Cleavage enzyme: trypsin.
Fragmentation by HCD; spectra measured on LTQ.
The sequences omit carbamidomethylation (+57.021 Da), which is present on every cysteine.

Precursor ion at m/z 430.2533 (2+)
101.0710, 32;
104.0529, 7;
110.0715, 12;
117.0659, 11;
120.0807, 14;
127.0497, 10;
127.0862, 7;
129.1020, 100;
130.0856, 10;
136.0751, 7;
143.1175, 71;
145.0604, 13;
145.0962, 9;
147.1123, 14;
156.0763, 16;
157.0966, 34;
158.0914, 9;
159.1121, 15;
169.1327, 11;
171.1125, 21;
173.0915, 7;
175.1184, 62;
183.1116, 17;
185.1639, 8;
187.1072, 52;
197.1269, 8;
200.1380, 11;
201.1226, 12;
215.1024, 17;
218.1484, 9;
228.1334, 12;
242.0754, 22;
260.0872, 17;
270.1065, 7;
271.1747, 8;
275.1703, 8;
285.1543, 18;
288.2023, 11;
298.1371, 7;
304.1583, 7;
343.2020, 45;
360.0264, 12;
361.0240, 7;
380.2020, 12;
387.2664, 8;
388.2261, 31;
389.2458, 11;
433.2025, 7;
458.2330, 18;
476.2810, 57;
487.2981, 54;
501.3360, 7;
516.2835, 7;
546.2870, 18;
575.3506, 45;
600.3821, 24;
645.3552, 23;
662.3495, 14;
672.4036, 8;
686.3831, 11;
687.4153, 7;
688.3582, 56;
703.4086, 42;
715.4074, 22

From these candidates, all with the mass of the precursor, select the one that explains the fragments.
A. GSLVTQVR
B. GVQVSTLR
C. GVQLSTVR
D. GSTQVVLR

Choice B, GVQVSTLR.

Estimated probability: 99%
Fragment assignments:
* 175.12 = y1
* 288.20 = y2
* 389.25 = y3
* 476.28 = y4
* 575.35 = y5
* 703.41 = y6
* 157.10 = b2
* 285.15 = b3
* 158.09 = y1-NH3
* 271.17 = y2-NH3
* 686.38 = y6-NH3
* 343.20 = y6-H2O²⁺
* 129.10 = a2
* 101.07 = immonium Q